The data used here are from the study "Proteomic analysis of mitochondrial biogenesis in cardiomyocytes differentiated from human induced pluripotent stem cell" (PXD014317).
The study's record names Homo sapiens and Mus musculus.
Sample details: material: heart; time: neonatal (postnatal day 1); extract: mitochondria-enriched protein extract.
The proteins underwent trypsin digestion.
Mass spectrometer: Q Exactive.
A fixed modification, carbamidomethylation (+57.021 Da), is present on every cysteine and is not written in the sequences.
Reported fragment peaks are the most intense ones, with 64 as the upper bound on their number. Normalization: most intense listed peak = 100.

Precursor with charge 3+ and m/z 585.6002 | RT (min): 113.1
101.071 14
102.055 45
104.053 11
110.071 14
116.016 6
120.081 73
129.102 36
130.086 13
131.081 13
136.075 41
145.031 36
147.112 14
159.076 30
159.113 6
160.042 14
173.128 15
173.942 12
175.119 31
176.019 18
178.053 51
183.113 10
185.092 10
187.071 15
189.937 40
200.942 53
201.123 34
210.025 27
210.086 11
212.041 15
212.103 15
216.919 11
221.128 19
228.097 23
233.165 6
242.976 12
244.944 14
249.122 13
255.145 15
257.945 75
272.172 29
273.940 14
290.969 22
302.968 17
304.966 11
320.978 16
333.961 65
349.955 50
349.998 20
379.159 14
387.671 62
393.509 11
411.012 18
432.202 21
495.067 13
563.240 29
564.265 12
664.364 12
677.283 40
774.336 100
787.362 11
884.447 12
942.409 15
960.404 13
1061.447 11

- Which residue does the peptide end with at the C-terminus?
  Arginine (R)

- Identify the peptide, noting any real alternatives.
  1. ASSVTTFTGEPNMCPR	near certain, 99%

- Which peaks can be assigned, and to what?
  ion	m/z
E immonium	102.06
M immonium	104.05
F immonium	120.08
a2	131.08
b2	159.08
y1	175.12
b3-H2O	228.10
y2-NH3	255.15
y2	272.17
y6-NH3++	379.16
y6++	387.67
y3	432.20
y4	563.24
y5	677.28
y6	774.34
y8	960.40
y9	1061.45